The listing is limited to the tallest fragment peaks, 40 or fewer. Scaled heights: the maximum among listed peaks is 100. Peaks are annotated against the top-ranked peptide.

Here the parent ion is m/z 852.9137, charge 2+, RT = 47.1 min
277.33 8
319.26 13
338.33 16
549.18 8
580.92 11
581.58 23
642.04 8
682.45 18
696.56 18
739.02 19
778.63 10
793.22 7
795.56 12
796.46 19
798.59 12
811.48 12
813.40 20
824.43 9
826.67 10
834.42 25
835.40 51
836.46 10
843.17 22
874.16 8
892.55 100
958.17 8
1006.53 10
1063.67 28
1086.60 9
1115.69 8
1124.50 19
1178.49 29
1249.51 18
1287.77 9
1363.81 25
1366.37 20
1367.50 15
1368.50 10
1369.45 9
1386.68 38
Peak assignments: 319.26: y3 +GSR | 581.58: y5 +YV | 696.56: y6 +D | 795.56: y7 +V | 892.55: y8 +P | 1006.53: y9 +N | 1063.67: y10 +G | 1178.49: y11 +D | 1249.51: y12 +A | 1363.81: y13 +N | 739.02: y14²⁺ +L | 813.40: b8 | 1124.50: b11 +PVD | 1287.77: b12 +Y | 1386.68: b13 +V | 796.46: b8-NH3 | 682.45: b7-NH3 or y13²⁺
Candidates:
1. DLLNADGNPVDYVGSR	high, 99%
Modifications: none | Precursor error: +0.8 ppm | Share of listed intensity explained: 58% | Cleavages seen: 12 of 15 | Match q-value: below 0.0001 | Measured neutral mass: 1703.813 Da | Residues whose order the peaks leave open: D1-L2, G14-R16

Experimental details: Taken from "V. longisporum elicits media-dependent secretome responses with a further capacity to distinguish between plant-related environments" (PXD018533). Source organism: Verticillium longisporum. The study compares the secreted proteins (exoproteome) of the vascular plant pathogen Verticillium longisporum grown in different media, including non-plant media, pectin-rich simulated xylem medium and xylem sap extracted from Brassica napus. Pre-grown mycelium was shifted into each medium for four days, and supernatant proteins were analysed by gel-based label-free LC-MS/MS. Digestion was done with trypsin. Measured on LTQ Orbitrap Velos (CID). Fragment m/z values are accurate only to about 0.5.